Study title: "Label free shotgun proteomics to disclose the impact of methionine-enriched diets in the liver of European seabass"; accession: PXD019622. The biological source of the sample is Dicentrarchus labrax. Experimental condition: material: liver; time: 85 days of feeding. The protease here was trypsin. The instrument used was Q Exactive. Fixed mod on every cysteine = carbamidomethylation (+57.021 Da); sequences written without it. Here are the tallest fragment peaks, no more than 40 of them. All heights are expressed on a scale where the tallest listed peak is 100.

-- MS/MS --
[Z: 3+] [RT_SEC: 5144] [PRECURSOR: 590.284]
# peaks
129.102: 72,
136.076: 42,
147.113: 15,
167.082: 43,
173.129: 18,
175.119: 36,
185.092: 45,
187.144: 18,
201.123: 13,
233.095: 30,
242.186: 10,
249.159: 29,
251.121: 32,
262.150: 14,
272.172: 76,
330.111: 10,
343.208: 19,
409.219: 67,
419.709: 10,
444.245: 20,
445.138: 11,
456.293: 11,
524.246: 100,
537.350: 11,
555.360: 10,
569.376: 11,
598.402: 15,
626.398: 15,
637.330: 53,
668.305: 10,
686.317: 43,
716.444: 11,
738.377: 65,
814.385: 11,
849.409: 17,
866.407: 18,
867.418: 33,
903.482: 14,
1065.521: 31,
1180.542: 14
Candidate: EMSLKDPTETLDFSR, very strong, 99%
Mods: none
Formula: C75H121N19O28S
Order taken from the database: E1-K5, P7-T8
Assignments: 173.129 (int(SL-CO)); 175.119 (y1); 201.123 (int(SL)); 233.095 (a2); 242.186 (int(LK)); 262.150 (y2); 330.111 (b3-H2O); 409.219 (y3); 444.245 (int(SLKD)); 524.246 (y4); 637.330 (y5); 686.317 (b6-H2O); 738.377 (y6); 849.409 (y7-H2O); 867.418 (y7); 1065.521 (y9); 1180.542 (y10)